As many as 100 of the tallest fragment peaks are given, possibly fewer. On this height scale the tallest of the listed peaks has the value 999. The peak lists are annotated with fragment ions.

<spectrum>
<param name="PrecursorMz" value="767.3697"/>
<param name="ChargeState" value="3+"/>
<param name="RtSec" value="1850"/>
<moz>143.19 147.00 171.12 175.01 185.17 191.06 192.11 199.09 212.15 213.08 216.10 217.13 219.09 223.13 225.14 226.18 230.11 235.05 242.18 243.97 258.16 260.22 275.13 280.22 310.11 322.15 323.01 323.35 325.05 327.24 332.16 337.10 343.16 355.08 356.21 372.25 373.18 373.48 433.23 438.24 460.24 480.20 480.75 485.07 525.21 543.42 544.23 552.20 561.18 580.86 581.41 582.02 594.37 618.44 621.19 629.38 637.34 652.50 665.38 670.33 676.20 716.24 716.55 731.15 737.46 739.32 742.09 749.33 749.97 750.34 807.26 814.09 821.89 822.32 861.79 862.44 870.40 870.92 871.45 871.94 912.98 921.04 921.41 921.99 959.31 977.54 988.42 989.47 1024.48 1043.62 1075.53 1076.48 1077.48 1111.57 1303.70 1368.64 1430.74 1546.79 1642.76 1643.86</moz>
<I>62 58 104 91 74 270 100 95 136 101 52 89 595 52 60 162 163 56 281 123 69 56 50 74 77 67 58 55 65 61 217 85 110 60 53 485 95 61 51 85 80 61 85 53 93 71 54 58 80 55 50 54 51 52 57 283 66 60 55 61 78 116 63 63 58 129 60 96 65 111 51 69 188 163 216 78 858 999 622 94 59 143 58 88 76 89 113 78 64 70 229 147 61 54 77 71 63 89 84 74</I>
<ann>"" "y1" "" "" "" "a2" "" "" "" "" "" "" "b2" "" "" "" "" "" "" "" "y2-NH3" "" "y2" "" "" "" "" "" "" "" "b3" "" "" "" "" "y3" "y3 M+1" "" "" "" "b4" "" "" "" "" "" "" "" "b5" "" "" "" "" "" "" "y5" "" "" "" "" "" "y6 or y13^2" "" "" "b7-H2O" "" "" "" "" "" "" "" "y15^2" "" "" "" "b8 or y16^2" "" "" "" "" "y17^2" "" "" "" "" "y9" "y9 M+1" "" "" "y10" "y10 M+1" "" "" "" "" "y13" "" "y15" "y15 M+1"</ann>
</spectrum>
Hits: {"SMLQTPPDQNLSGSKSPC(cam)PQK": "99%"}
Modified residues: carbamidomethylation on C18 | Elemental formula: C95H158N28O34S2 | Monoisotopic mass: 2299.0937 Da | Mass error: -2.8 ppm | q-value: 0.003 | Order not fixed by the main ion series: S1-M2, P7-D8, Q9-L11, G13-S16, P17-C18

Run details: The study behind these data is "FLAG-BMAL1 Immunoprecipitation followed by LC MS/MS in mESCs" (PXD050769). In terms of species, the sample is from Mus musculus. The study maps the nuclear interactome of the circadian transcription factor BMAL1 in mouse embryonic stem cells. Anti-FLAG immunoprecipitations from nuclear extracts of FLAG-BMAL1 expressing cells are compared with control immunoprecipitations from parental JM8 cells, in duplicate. Sample conditions: strain: embryonic stem cells; material: nuclear extract; genotype: FLAG-BMAL1 expressing; treatment: anti-FLAG immunoprecipitation; extract: anti-FLAG pull-down, on-bead tryptic digest. Proteins were subjected to digestion with trypsin. Fragmentation was carried out by HCD, with LTQ Orbitrap as the instrument. The fragment scans are low resolution (about ±0.5 m/z).